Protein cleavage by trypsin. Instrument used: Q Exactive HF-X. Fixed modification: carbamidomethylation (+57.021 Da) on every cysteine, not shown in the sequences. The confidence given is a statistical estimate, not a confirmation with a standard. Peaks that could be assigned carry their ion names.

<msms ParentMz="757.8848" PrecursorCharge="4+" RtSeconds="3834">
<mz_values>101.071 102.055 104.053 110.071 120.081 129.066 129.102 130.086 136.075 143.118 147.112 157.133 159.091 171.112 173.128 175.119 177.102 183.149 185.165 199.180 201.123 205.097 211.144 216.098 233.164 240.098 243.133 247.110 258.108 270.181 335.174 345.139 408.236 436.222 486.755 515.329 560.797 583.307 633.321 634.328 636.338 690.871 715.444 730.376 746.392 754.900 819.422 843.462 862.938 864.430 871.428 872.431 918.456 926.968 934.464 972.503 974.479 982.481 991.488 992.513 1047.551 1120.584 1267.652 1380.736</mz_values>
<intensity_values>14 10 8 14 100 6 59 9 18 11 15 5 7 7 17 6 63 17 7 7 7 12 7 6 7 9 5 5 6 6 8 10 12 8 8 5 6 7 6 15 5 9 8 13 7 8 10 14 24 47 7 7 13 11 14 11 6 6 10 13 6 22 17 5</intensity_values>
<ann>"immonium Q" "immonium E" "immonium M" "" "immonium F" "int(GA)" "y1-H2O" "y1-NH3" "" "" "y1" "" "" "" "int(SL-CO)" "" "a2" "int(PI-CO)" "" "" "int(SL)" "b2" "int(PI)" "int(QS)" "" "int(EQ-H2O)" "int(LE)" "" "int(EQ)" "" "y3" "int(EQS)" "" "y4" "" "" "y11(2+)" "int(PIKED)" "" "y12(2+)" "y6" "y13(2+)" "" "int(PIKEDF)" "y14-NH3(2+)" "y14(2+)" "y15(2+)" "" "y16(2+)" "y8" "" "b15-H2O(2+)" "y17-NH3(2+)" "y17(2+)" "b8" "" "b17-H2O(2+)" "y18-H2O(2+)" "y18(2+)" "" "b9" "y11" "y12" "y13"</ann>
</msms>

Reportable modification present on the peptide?
No, none to report.

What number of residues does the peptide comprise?
27 residues long.

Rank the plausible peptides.
GFPIKEDFLEQSEQLFGAKPMSLTGMK, very strong, 99%

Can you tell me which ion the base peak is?
The identity of the m/z 120.081 peak is immonium F: the immonium ion of phenylalanine.

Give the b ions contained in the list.
b2, b8 and b9.

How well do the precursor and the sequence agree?
Using the theoretical m/z of 757.8844, one obtains an error of +0.5 ppm.

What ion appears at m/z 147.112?
Ion y1 is the peak at m/z 147.112: the last residue (K), charge 1+.